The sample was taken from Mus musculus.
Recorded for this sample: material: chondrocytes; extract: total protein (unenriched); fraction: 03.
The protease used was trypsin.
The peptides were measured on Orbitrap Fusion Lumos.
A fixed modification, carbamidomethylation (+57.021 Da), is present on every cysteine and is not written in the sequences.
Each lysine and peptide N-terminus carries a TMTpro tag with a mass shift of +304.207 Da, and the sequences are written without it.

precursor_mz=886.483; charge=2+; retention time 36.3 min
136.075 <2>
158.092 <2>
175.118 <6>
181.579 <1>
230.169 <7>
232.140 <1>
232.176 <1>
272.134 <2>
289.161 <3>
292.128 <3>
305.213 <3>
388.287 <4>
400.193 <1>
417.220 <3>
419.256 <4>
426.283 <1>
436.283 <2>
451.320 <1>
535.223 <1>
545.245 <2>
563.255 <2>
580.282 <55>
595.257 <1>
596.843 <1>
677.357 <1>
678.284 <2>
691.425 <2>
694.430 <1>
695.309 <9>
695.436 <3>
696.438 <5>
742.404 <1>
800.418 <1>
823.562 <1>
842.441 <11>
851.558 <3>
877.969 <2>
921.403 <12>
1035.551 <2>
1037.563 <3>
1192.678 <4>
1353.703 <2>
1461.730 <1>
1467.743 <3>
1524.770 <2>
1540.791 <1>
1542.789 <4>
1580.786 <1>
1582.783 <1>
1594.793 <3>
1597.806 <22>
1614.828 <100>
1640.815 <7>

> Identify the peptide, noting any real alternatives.
- NKPEDYQGGR (99%)

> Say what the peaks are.
175.12 y1 +R; 232.14 y2 +G; 289.16 y3 +G; 417.22 y4 +Q; 580.28 y5 +Y; 695.31 y6 +D; 921.40 y8 +PE; 1353.70 y9 +K; 677.36 y9++; 419.26 b1 +N; 851.56 b2 +K; 1192.68 b5 +PED; 596.84 b5++; 742.40 b7++ +YQ; 158.09 y1-NH3; 272.13 y3-NH3; 400.19 y4-NH3; 563.26 y5-NH3; 678.28 y6-NH3; 823.56 a2; 877.97 p-NH3++; 136.08 imm Y; 305.21 intact tag

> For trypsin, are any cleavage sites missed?
There are none.